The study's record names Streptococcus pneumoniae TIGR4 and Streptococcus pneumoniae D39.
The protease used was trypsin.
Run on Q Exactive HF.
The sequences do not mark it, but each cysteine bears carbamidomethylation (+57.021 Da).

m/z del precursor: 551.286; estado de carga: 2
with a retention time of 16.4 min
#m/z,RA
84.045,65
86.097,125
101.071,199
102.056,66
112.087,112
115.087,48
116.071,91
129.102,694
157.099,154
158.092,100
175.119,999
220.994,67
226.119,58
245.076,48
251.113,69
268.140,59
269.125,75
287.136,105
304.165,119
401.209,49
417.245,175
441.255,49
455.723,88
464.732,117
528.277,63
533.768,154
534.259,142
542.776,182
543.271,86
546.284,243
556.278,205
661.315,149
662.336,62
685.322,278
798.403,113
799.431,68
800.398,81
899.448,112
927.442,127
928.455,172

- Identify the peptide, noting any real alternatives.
  GVQRDEIER
Posterior probability: 0.99

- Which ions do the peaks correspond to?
  84.045 -> immonium E-H2O; 86.097 -> immonium L/I; 101.071 -> immonium Q; 102.056 -> immonium E; 112.087 -> immonium R-NH3; 129.102 -> a2+; 157.099 -> b2+; 158.092 -> y1-NH3+; 175.119 -> y1+; 245.076 -> internal-DE; 287.136 -> y2-NH3+; 304.165 -> y2+; 417.245 -> y3+; 441.255 -> b4+; 455.723 -> b8-NH3++; 464.732 -> y7-NH3++; 528.277 -> y4-H2O+; 542.776 -> precursor-NH3++; 546.284 -> y4+; 556.278 -> b5+; 661.315 -> y5+; 685.322 -> b6+; 798.403 -> b7+; 800.398 -> y6-NH3+; 899.448 -> a8+; 927.442 -> b8+; 928.455 -> y7-NH3+

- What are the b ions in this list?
  b2, b4, b5, b6, b7 and b8.

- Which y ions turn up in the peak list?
  y1, y2, y3, y4 and y5.

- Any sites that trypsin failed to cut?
  Uncut after R4; total 1.